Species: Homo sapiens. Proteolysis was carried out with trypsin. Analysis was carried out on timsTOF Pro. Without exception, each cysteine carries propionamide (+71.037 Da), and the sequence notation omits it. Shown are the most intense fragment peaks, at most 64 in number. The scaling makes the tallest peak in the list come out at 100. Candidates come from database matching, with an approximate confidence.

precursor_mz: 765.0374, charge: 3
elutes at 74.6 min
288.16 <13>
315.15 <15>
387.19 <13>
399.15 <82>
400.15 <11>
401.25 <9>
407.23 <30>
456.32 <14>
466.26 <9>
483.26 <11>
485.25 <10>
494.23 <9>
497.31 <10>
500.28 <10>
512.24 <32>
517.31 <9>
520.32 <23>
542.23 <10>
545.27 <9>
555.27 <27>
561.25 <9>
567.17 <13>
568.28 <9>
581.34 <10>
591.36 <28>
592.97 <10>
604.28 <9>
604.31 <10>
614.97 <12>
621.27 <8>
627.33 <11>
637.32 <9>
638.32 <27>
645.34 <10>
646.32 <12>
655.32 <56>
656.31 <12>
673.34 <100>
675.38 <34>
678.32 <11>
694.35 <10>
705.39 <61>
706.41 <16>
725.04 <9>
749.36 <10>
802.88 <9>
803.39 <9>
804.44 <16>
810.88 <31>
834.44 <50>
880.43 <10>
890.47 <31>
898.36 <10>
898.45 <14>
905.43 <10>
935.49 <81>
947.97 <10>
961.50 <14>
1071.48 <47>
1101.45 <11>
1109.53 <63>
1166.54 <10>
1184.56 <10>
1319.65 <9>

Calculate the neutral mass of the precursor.
The m/z less the proton mass (1.00728), all multiplied by 3, is 2292.090 Da.

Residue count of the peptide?
Peptide length = 20 residues.

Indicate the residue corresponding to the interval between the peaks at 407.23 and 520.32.
A gap of 113.09 fits leucine or isoleucine (L/I), residue mass 113.08.

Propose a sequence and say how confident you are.
WQASSLPADDLCTENAIM[+15.9949]LK - very high, 99%

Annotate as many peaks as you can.
315.15 b2, 399.15 PADD internal, 407.23 y3, 456.32 y4-CH4SO, 512.24 PADDL internal, 520.32 y4, 542.23 b5-H2O, 555.27 y9(2+), 591.36 y5, 645.34 a6, 655.32 b6-H2O, 656.31 b6-NH3, 673.34 b6, 705.39 y6, 810.88 y14(2+), 834.44 y7, 935.49 y8, 1071.48 b10, 1109.53 y9, 1166.54 b11-H2O, 1184.56 b11, 1319.65 y11-H2O
Probable co-eluting peptide: STVLTPMFVETQASQGTLQTR (3+), giving 517.31 y4, 675.38 y6, 890.47 y8, 961.50 y9